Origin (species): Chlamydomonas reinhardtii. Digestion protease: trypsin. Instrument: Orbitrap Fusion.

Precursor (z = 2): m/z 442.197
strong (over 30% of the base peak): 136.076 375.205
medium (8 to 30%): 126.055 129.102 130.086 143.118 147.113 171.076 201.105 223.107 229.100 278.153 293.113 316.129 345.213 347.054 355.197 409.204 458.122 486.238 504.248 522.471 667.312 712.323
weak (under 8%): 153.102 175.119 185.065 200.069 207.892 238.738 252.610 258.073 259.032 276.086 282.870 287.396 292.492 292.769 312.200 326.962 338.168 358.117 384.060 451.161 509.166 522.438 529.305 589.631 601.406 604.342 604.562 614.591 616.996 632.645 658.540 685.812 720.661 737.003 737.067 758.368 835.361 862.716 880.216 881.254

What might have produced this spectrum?
ESYEPMK
Estimated confidence: confident, 99%

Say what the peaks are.
147.11,y1
278.15,y2
375.21,y3
504.25,y4
667.31,y5
129.10,y1-H2O
130.09,y1-NH3
486.24,y4-H2O
136.08,imm. Y